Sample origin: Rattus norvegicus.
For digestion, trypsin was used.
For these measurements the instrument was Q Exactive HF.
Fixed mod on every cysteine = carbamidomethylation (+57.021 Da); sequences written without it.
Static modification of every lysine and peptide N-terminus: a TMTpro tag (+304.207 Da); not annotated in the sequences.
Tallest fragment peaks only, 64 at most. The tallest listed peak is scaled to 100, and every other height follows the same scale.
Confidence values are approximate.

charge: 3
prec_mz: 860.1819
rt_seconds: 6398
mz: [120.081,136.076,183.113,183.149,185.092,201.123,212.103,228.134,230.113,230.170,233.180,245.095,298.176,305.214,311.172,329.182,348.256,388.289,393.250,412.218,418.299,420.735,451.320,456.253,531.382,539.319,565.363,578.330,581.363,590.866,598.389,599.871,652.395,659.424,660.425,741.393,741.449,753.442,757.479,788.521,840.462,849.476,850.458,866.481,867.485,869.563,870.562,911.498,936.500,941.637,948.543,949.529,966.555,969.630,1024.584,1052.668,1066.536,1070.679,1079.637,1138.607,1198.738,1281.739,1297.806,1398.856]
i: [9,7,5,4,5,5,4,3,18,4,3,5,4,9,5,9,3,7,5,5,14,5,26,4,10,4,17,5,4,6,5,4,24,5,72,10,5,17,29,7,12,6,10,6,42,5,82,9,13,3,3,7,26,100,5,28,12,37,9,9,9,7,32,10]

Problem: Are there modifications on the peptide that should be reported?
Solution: Nope.

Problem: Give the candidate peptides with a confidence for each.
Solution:
- LLEPLVTQVTTLVNTSNK 0.98

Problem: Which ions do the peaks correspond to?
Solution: int VT-18 183.11, int VT 201.12, int TQ-18 212.10, int QV 228.13, int TQ 230.11, whole tag 305.21, int VTQ-18 311.17, int VTQ 329.18, b1 418.30, y1 451.32, b2 531.38, int PLVTQ 539.32, y2 565.36, y3 652.40, b3 660.43, y4 753.44, b4 757.48, y5-18 849.48, y5-17 850.46, y5 867.49, b5 870.56, a6 941.64, y6-18 948.54, y6-17 949.53, y6 966.56, b6 969.63, y16^2+ 1024.58, b7-18 1052.67, b7 1070.68, y7 1079.64, b8 1198.74, y9 1281.74, b9 1297.81, b10 1398.86

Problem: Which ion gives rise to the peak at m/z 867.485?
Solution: m/z: 867.485 | Ion: y5 | Description: the last 5 residues (NTSNK), charge 1+

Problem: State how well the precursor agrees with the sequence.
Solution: Calculated m/z 860.1819 implies an error of 0.0 ppm.